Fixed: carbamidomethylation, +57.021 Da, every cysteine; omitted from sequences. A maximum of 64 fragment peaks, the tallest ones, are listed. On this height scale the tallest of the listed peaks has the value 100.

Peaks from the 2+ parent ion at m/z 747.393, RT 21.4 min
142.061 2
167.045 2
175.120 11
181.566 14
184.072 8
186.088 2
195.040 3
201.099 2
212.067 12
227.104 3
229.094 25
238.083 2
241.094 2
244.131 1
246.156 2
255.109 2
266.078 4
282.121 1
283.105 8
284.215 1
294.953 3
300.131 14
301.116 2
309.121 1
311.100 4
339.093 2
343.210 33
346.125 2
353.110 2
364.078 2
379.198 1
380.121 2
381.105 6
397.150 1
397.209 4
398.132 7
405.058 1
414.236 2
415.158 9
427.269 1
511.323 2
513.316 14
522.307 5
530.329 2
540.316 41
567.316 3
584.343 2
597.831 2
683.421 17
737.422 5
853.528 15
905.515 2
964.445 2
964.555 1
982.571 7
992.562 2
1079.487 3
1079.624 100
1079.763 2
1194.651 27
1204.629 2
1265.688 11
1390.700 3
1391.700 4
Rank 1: NNADPEK[Acetyl]K[Acetyl]K[Acetyl]PAR
Probability correct: 90%
Runners-up: none in contention
Mods: acetylation on K7, acetylation on K8 and acetylation on K9
Formula: C63H104N20O22
Theoretical neutral mass: 1492.7634 Da
Share of listed intensity explained: 80%
Cleavages seen: 10 of 11
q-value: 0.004
From protein: E3 ubiquitin-protein ligase TOM1 (TOM1, Q03280)
Location: 2437-2448
Species: Saccharomyces cerevisiae
Neutral mass: 1492.771 Da
Peak labels:
ion	m/z
y1	175.120
NA internal	186.088
a2	201.099
b2-NH3	212.067
PE internal	227.104
b2	229.094
y2	246.156
b3-H2O	282.121
b3-NH3	283.105
b3	300.131
NAD internal	301.116
y3	343.210
PEK[Acetyl]-H2O internal	379.198
b4-H2O	397.150
PEK[Acetyl] internal	397.209
b4-NH3	398.132
b4	415.158
y6++	427.269
K[Acetyl]K[Acetyl]K[Acetyl] internal	511.323
y4	513.316
y8++	540.316
PEK[Acetyl]K[Acetyl] internal	567.316
y9++	597.831
y5	683.421
PEK[Acetyl]K[Acetyl]K[Acetyl] internal	737.422
y6	853.528
b8-NH3	964.445
y7-H2O	964.555
y7	982.571
y8	1079.624
y9	1194.651
y10	1265.688

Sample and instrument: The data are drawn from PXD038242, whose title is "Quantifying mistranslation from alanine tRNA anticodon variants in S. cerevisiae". Sample origin: Saccharomyces cerevisiae. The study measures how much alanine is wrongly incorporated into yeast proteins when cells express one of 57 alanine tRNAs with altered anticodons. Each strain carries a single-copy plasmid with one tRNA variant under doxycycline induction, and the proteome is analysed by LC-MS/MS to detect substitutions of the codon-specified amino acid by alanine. Experimental condition: material: cells; medium: medium lacking leucine and uracil. Enzyme: trypsin. The peptide ions were fragmented by HCD; the mass spectrometer was Orbitrap Eclipse.